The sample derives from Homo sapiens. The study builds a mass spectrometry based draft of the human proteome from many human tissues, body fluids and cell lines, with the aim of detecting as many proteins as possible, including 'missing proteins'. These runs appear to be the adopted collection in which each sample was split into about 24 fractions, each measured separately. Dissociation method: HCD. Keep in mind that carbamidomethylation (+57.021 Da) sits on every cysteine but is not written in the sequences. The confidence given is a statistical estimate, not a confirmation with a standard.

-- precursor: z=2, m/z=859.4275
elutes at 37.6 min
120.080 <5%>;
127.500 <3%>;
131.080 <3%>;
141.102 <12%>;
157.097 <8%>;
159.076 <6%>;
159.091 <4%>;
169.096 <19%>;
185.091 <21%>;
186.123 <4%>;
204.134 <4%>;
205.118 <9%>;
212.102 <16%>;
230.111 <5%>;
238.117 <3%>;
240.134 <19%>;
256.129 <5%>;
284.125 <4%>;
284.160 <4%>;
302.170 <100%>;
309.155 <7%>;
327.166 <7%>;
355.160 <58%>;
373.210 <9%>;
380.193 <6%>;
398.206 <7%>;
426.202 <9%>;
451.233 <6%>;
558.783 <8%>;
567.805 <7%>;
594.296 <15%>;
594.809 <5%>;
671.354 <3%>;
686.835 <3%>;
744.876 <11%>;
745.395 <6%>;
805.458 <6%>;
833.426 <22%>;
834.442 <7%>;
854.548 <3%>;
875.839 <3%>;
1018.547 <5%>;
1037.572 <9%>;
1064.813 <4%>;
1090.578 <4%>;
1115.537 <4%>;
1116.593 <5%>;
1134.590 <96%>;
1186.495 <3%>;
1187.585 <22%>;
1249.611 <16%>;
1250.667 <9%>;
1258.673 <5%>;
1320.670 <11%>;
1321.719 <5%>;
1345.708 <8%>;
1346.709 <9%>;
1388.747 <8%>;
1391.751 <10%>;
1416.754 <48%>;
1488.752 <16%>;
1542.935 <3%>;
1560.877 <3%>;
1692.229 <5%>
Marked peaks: 205.12 y2 +SV, 302.17 y3 +P, 373.21 y4 +A, 1134.59 y10, 567.81 y10++, 1249.61 y11 +D, 1320.67 y12 +A, 1488.75 y14 +PA, 744.88 y14++, 159.08 b2 +AS, 230.11 b3 +A, 327.17 b4 +P, 398.21 b5 +A, 284.16 y3-H2O, 1116.59 y10-H2O, 212.10 b3-H2O, 309.16 b4-H2O, 380.19 b5-H2O, 451.23 b6-H2O, 131.08 a2, 141.10 internal-AP-CO, 157.10 internal-PS-CO, 169.10 internal-AP, 185.09 internal-PS, 238.12 internal-SAP-H2O, 240.13 internal-APA, 256.13 internal-SAP, 284.13 internal-ADP, 355.16 internal-PAAD, 120.08 imm(F)
Candidate sequences: {"ASAPAADPPRYTFAPSV": "very high"}
Precursor error: -3.9 ppm
Bonds covered: 9 of 16
From protein: PDZ and LIM domain protein 7 (PDLIM7, Q9NR12)
Taxon: Homo sapiens
Observed mass: 1716.840 Da
Order not shown by the fragments: A1-S2, P8-F13, S16-V17